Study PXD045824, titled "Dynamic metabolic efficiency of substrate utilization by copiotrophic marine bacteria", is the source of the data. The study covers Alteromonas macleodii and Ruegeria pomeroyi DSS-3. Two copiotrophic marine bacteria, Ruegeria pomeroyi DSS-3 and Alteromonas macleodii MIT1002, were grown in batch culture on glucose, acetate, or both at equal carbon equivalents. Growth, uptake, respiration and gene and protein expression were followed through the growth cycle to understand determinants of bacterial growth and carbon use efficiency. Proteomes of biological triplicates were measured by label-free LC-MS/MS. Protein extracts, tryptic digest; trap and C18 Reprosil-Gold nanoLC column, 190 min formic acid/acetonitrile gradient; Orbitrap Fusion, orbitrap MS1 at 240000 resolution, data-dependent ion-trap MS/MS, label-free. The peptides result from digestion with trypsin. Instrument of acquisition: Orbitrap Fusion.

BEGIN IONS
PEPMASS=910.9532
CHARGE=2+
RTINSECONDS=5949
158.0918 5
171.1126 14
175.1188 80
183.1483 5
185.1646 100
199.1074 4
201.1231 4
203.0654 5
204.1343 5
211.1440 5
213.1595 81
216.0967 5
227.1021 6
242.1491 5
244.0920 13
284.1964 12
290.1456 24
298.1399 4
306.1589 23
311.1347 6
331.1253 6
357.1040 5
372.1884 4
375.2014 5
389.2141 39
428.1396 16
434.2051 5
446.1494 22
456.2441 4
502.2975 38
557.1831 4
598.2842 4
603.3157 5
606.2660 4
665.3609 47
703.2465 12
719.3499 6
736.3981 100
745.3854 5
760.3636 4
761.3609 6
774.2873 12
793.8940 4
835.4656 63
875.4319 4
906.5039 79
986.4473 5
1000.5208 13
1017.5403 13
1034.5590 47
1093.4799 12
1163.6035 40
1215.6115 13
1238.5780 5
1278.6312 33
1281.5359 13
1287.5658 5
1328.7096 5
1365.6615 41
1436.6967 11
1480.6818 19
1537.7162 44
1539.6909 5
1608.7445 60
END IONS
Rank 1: LVAGDSDEQAVAYIVDR [secure]
Modifications: none; Elemental formula: C78H125N21O29; Calculated mass: 1819.8952 Da; Bonds covered: 15 of 16; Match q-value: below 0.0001; Order not shown by the fragments: L1-V2
Annotated peaks:
158.0918,y1-NH3
171.1126,int VA
175.1188,y1
185.1646,a2
203.0654,int DS
213.1595,b2
242.1491,int AVA
244.0920,int AGD
284.1964,b3
290.1456,y2
331.1253,int AGDS
372.1884,y3-NH3
389.2141,y3
456.2441,b5
502.2975,y4
665.3609,y5
736.3981,y6
835.4656,y7
906.5039,y8
986.4473,b10
1017.5403,y9-NH3
1034.5590,y9
1163.6035,y10
1278.6312,y11
1365.6615,y12
1480.6818,y13
1537.7162,y14
1608.7445,y15